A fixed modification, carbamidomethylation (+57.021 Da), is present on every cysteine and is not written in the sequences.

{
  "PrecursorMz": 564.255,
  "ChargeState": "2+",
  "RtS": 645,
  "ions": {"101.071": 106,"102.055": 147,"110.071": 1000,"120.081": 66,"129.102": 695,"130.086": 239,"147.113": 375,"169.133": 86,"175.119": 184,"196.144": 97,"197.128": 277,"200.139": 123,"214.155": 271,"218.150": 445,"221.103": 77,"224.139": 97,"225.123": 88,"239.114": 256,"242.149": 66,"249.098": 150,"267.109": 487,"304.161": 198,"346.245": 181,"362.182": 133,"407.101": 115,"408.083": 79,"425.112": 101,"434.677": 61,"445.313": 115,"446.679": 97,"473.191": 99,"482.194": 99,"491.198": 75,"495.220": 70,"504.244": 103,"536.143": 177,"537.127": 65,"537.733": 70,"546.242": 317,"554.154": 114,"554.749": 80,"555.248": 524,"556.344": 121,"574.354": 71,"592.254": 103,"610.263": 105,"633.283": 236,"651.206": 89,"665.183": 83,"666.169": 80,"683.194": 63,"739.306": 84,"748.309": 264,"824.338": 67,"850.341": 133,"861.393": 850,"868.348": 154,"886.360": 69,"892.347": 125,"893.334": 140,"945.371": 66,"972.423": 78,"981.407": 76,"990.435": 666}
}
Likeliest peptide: HELDEAEER [90%]
Mods: none
Chemical formula: C45H70N14O20
Observed mass: 1126.495 Da
Cleavage: one end was not made by the enzyme
Order taken from the database: A6-E7
Interpreted peaks: 175.119 y1, 304.161 y2, 504.244 y4, 633.283 y5, 748.309 y6, 861.393 y7, 990.435 y8, 267.109 b2, 495.220 b4, 824.338 b7, 972.423 y8-H2O, 249.098 b2-H2O, 362.182 b3-H2O, 239.114 a2, 555.248 precursor-H2O++, 102.055 imm E, 110.071 imm H

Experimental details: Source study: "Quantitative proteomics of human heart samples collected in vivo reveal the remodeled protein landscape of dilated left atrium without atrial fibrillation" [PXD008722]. This sample is of Homo sapiens origin. Sample details: material: right atrium biopsy; clinical group: mitral valve regurgitation; fraction: 5. Digestion enzyme: trypsin. Instrument: Q Exactive (fragmentation by HCD).